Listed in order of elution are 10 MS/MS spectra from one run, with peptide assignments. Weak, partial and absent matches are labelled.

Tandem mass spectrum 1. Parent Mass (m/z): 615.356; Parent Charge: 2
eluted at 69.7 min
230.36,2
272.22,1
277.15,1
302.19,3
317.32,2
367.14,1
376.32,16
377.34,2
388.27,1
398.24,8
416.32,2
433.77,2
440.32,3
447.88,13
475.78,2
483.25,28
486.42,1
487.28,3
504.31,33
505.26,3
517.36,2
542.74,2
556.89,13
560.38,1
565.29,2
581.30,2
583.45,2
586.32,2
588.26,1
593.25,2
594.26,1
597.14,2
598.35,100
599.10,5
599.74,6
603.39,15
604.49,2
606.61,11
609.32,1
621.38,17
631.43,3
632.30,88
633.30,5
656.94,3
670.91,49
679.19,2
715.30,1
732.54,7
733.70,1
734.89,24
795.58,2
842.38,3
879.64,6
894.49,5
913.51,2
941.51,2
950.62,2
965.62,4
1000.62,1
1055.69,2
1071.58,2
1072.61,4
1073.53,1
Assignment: (+229.16)-SVTDPIVNR
Confidence: confident
Backbone bonds with an ion: 7 of 8
Protein: Membrane carrier 4 (PAPYR_9238, M4QWA2)
Position in protein: 46-54
Stretches of unproven order: P5-I6
Annotated peaks: 317.32 (b1+), 398.24 (b2-H2O+), 416.32 (b2+), 483.25 (y4-H2O+), 517.36 (b3+), 581.30 (y5-NH3+), 598.35 (y5+), 606.61 (parent-H2O++), 632.30 (b4+), 633.30 (b4+ 13C), 842.38 (b6+), 941.51 (b7+), 1055.69 (b8+)

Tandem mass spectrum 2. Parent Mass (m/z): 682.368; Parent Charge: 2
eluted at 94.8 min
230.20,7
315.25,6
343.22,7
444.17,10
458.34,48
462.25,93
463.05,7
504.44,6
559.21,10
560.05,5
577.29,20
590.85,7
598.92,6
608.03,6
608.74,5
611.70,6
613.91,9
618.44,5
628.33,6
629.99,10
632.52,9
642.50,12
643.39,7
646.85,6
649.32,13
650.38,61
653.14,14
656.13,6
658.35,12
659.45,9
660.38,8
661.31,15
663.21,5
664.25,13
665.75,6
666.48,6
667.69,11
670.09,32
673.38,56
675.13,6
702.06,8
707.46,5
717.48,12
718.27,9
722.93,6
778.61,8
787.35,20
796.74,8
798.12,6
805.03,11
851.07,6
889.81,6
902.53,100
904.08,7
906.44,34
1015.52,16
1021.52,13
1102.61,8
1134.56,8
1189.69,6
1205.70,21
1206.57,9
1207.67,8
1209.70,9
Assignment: (+229.16)-LDTVQ(+0.98)DLSSR
Confidence: confident
Backbone bonds with an ion: 9 of 9
Protein: 25.3 kDa vesicle transport protein (PAPYR_937, A0ABQ8UT58)
Position in protein: 161-170
Stretches of unproven order: none
Annotated peaks: 315.25 (a1+), 343.22 (b1+), 444.17 (y4-H2O+), 458.34 (b2+), 462.25 (y4+), 559.21 (b3+), 577.29 (y5+), 658.35 (b4+), 673.38 (parent-H2O++), 787.35 (b5+), 902.53 (b6+), 906.44 (y8+), 1015.52 (b7+), 1021.52 (y9+), 1102.61 (b8+), 1189.69 (b9+)

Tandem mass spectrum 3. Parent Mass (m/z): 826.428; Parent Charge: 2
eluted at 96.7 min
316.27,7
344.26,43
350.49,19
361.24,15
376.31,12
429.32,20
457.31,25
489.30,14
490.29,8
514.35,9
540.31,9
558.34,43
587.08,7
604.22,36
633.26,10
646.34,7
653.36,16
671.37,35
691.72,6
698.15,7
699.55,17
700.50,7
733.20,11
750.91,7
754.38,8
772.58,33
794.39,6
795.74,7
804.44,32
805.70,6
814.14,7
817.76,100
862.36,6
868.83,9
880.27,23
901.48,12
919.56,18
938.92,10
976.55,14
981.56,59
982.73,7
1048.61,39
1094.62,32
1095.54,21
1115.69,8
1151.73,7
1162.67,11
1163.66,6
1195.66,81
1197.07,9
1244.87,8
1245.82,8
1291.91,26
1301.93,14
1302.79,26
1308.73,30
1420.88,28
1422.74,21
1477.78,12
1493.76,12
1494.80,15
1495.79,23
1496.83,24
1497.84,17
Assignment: (+229.16)-NITITFENEEGR
Confidence: confident
Backbone bonds with an ion: 11 of 11
Protein: Vacuolar protein sorting 26 (Vps26) (PAPYR_9105, A0ABQ8U997)
Position in protein: 17-28
Stretches of unproven order: none
Annotated peaks: 316.27 (a1+), 344.26 (b1+), 361.24 (y3+), 429.32 (a2+), 457.31 (b2+), 540.31 (b3-H2O+), 558.34 (b3+), 604.22 (y5+), 653.36 (b4-H2O+), 671.37 (b4+), 733.20 (y6+), 754.38 (b5-H2O+), 772.58 (b5+), 817.76 (parent-H2O++), 862.36 (y7-H2O+), 880.27 (y7+), 901.48 (b6-H2O+), 919.56 (b6+), 981.56 (y8+), 982.73 (y8+ 13C), 1048.61 (b7+), 1094.62 (y9+), 1095.54 (y9+ 13C), 1162.67 (b8+), 1163.66 (b8+ 13C), 1195.66 (y10+), 1291.91 (b9+), 1308.73 (y11+), 1420.88 (b10+), 1477.78 (b11+)

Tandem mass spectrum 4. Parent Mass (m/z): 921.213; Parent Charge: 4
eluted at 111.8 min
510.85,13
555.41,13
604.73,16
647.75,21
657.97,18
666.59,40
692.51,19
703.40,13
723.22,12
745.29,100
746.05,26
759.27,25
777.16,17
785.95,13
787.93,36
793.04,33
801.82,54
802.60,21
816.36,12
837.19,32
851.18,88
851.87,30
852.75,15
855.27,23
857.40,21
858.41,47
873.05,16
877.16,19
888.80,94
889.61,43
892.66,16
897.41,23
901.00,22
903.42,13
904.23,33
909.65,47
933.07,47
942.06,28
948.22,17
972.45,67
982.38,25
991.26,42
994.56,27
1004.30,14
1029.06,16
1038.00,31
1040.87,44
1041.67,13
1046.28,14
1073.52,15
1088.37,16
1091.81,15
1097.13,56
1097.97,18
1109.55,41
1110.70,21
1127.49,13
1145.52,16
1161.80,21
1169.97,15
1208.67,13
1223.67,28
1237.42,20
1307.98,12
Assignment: (+229.16)-N(+0.98)NVC(+57.02)YLNDHEIVYPIAGTAVVHNVVNNEQR
Confidence: possible
Could also be: (+229.16)-NN(+0.98)VC(+57.02)YLNDHEIVYPIAGTAVVHNVVNNEQR (unlikely); (+229.16)-NNVC(+57.02)YLN(+0.98)DHEIVYPIAGTAVVHNVVNNEQR (unlikely)
Positional isomers that this scan does not fully resolve.
Protein: 77 kDa echinoderm microtubule-associated protein (PAPYR_3191, A0ABQ8UN01)
Position in protein: 87-116
Annotated peaks (first sequence): 745.29 (b10++), 759.27 (y6+), 801.82 (b11++), 858.41 (y7+), 904.23 (b22+++), 909.65 (y17++), 933.07 (b13++), 972.45 (y8+), 991.26 (y18++), 994.56 (b6+), 1029.06 (b15-H2O++), 1038.00 (b15++), 1040.87 (y19++), 1073.52 (b16++), 1097.13 (y20++), 1109.55 (y9+), 1110.70 (y9+ 13C), 1161.80 (y21++), 1208.67 (y10+), 1223.67 (b8+)

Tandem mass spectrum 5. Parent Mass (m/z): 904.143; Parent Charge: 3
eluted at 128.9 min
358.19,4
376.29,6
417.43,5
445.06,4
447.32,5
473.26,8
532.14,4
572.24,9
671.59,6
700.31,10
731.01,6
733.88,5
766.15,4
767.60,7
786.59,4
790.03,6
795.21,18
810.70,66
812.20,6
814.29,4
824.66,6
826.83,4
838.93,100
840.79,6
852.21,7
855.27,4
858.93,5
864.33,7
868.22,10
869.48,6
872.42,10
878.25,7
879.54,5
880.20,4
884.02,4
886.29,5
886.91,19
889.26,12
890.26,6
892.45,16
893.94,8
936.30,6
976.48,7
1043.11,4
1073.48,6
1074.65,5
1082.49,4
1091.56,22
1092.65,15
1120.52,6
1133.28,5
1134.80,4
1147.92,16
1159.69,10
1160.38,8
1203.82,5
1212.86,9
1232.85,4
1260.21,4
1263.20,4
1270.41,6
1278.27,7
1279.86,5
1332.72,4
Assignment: (+229.16)-NEVQYIN(+0.98)SC(+57.02)IQEIK(+229.16)DELR
Confidence: probable
Could also be: (+229.16)-NEVQYINSC(+57.02)IQ(+0.98)EIK(+229.16)DELR (unlikely)
Positional isomers that this scan does not fully resolve.
Backbone bonds with an ion: 7 of 17
Protein: AP-3 complex subunit delta (PAPYR_1973, A0ABQ9YMM5)
Position in protein: 25-42
Stretches of unproven order: N1-E2, Y5-I6, S8-K14, E16-R18
Annotated peaks (first sequence): 473.26 (b2+), 532.14 (y4+), 572.24 (b3+), 700.31 (b4+), 810.70 (y11++), 868.22 (y12++), 872.42 (y5-NH3+), 976.48 (b6+), 1073.48 (b7-H2O+), 1074.65 (b7-H2O+ 13C), 1091.56 (b7+), 1092.65 (b7+ 13C), 1147.92 (b15++)

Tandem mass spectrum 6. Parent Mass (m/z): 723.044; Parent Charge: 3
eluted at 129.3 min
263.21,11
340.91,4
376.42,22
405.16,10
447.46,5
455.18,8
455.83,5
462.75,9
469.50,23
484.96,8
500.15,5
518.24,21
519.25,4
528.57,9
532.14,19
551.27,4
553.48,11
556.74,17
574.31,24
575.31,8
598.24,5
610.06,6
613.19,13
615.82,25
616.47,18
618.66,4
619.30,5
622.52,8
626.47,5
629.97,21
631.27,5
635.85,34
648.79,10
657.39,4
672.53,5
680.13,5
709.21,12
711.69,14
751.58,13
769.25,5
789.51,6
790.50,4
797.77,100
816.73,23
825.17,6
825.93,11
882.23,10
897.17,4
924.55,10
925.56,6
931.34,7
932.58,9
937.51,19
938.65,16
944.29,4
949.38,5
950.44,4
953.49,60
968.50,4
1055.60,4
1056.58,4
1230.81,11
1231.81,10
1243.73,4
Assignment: (+229.16)-VPNN(+0.98)GLVMYC(+57.02)GTILTER
Confidence: likely
Could also be: (+229.16)-VPN(+0.98)NGLVMYC(+57.02)GTILTER (unlikely)
Positional isomers that this scan does not fully resolve.
Protein: Eukaryotic peptide chain release factor subunit 1 (PAPYR_376, A0ABQ8UVJ1)
Position in protein: 112-128
Annotated peaks (first sequence): 405.16 (y3+), 462.75 (b7++), 518.24 (y4+), 528.57 (b8++), 556.74 (y9++), 610.06 (b9++), 613.19 (y5-H2O+ or y10-H2O++), 622.52 (y10++), 631.27 (y5+), 789.51 (y7+), 790.50 (y7+ 13C), 882.23 (b14++), 924.55 (b7+), 925.56 (b7+ 13C), 932.58 (b15++), 949.38 (y8+), 1055.60 (b8+), 1243.73 (y10+)

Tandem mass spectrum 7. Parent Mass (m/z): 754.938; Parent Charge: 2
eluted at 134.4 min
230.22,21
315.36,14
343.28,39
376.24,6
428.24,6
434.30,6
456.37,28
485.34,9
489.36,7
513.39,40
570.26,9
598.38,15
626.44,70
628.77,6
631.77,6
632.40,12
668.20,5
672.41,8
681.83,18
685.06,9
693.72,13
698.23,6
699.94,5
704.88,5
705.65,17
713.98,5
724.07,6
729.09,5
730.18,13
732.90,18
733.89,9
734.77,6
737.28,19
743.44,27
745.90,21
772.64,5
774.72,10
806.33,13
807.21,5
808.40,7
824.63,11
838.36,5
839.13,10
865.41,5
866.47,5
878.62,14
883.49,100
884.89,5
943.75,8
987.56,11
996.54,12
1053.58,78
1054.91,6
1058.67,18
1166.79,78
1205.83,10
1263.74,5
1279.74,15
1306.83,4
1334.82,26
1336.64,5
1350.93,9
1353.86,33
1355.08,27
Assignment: (+229.16)-LLGLPTYAFQ(+0.98)R
Confidence: confident
Backbone bonds with an ion: 9 of 10
Protein: Narbonolide/10-deoxymethynolide synthase PikA1 (PAPYR_8948, A0ABQ8U9J5)
Position in protein: 1897-1907
Stretches of unproven order: P5-T6
Annotated peaks: 315.36 (a1+), 343.28 (b1+), 428.24 (a2+), 434.30 (y3-NH3+), 456.37 (b2+), 485.34 (a3+), 513.39 (b3+), 598.38 (a4+), 626.44 (b4+), 745.90 (parent-H2O++), 824.63 (b6+), 865.41 (y7-H2O+), 883.49 (y7+), 987.56 (b7+), 996.54 (y8+), 1053.58 (y9+), 1058.67 (b8+), 1166.79 (y10+), 1205.83 (b9+), 1306.83 (a10+), 1334.82 (b10+)

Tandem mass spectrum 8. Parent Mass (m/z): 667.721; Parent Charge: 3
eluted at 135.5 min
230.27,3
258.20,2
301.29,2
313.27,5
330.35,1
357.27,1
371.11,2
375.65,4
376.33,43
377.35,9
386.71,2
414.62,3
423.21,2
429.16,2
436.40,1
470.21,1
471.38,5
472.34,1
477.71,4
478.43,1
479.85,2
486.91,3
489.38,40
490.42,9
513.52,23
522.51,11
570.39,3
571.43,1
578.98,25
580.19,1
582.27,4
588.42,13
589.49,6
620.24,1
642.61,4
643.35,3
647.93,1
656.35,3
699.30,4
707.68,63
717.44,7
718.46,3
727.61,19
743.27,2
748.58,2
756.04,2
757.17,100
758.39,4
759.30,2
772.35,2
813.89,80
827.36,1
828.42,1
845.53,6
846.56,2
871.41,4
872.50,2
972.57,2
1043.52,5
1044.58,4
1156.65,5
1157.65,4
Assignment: (+229.16)-APMNEVTALQEVLK(+229.16)
Confidence: confident
Backbone bonds with an ion: 9 of 13
Protein: 40S ribosomal protein S12 (PAPYR_5805, A0ABQ8UL29)
Position in protein: 267-280
Stretches of unproven order: A1-N4, E5-V6
Annotated peaks: 376.33 (y1+), 377.35 (y1+ 13C), 471.38 (y2-H2O+), 472.34 (y2-H2O+ 13C), 477.71 (b7-H2O++), 486.91 (b7++), 489.38 (y2+), 490.42 (y2+ 13C), 513.52 (b8-H2O++), 522.51 (b8++), 578.98 (b9++), 588.42 (y3+), 589.49 (y3+ 13C), 643.35 (b4+), 707.68 (b11++), 717.44 (y4+), 718.46 (y4+ 13C), 757.17 (b12++), 813.89 (b13++), 845.53 (y5+), 846.56 (y5+ 13C), 871.41 (b6+), 872.50 (b6+ 13C), 1043.52 (b8+), 1044.58 (b8+ 13C), 1156.65 (b9+), 1157.65 (b9+ 13C)

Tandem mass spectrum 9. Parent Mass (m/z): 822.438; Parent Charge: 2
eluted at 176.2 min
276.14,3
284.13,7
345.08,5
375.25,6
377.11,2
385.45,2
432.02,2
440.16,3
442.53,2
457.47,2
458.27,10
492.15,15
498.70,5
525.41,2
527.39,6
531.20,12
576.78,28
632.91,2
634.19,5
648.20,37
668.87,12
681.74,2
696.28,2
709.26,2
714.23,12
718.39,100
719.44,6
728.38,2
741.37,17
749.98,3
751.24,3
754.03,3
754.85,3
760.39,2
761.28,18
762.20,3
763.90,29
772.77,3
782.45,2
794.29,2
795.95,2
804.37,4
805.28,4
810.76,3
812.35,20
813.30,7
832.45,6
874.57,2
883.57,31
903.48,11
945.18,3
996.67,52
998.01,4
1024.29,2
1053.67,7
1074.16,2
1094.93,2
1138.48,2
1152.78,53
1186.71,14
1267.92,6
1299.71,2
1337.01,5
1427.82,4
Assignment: (+229.16)-DLPWAALGVDC(+57.02)VV
Confidence: confident
Backbone bonds with an ion: 10 of 12
Protein: Glyceraldehyde-3-phosphate dehydrogenase (GAPDH3, A0SNX1)
Position in protein: 92-104
Stretches of unproven order: P3-W4
Annotated peaks: 345.08 (b1+), 377.11 (y3+), 440.16 (b2-H2O+), 458.27 (b2+), 492.15 (y4+), 527.39 (a3+), 648.20 (y6+), 741.37 (b4+), 761.28 (y7+), 762.20 (y7+ 13C), 812.35 (b5+), 813.30 (b5+ 13C), 832.45 (y8+), 883.57 (b6+), 903.48 (y9+), 996.67 (b7+), 1053.67 (b8+), 1152.78 (b9+), 1186.71 (y11+), 1299.71 (y12+), 1427.82 (b11+)

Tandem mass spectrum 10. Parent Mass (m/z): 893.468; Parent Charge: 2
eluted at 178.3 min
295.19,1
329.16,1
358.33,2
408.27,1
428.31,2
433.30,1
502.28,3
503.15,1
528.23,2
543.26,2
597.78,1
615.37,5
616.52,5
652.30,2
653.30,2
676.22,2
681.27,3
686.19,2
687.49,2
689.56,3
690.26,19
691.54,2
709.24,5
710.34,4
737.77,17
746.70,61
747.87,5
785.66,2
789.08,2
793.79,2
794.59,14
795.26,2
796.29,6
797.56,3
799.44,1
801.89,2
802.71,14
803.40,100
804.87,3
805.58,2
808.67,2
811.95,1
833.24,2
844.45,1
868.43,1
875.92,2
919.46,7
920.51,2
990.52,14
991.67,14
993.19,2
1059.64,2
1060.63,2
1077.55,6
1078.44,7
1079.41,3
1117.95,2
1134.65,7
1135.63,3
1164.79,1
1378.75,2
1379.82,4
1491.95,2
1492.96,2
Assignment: (+229.16)-VVDFNDASGPFLLY
Confidence: confident
Backbone bonds with an ion: 9 of 13
Protein: arginine--tRNA ligase (PAPYR_3916, A0ABQ8UKX4)
Position in protein: 577-590
Stretches of unproven order: V1-V2, N5-D6, P10-F11, L13-Y14
Annotated peaks: 295.19 (y2+), 408.27 (y3+), 428.31 (b2+), 543.26 (b3+), 652.30 (y5+), 690.26 (b4+), 709.24 (y6+), 796.29 (y7+), 919.46 (b6+), 920.51 (b6+ 13C), 990.52 (b7+), 1059.64 (b8-H2O+), 1077.55 (b8+), 1078.44 (y10-H2O+), 1134.65 (b9+), 1135.63 (b9+ 13C)

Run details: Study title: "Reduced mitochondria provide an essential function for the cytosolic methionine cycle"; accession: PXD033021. In terms of species, the sample is from Paratrimastix pyriformis. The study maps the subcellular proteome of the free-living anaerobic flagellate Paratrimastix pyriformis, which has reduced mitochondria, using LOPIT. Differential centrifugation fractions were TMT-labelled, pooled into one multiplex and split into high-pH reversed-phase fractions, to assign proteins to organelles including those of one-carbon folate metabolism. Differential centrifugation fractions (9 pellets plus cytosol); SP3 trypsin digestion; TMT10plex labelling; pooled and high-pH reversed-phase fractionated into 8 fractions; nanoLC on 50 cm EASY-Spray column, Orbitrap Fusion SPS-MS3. Recorded for this sample: material: cells; tmt channels: differential centrifugation subcellular fractions (LOPIT). enzyme=trypsin. Instrument: Orbitrap Fusion, CID. MS2 resolution: low (0.5 m/z tolerance).